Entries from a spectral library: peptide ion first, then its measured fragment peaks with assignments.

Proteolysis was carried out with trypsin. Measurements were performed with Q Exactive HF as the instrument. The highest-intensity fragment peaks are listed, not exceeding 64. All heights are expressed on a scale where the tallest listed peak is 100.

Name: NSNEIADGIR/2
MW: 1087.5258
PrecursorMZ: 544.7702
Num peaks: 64
120.0811 17
127.0866 4
129.0659 8
129.1022 100
130.0498 8
130.0652 5
130.0867 10
136.0757 23
141.1022 9
147.0760 5
147.1129 12
154.0499 5
156.0764 7
157.0605 9
158.0921 8 y1-NH3
159.0916 4
166.0605 4
169.0965 6
169.1335 9
171.0758 4
171.1126 10
174.0875 7 a2
175.1191 27 y1
181.0969 5
185.0555 5 b2-NH3
185.0919 5
186.1240 5
197.1287 10
199.1066 5
201.1232 4
202.0815 15 b2
212.1026 4
215.1383 4
216.9086 5
225.0972 5
226.1558 4
227.1145 4
234.1444 6
235.0741 8
240.1331 6
244.0919 6 internal ADG
258.1459 4
279.1328 7
302.1492 20
306.1122 9
325.1868 7
344.1931 4
345.1772 7
345.2234 44 y3
359.2032 4
361.1973 4
460.2517 9 y4
531.2892 30 y5
558.3265 11
571.2836 8
644.3726 21 y6
711.3762 13
755.4020 4 y7-H2O
756.4143 6
773.4127 10 y7
853.4464 5
887.4476 8 y8
984.4684 4
985.4806 4
Confidence: near certain, 99%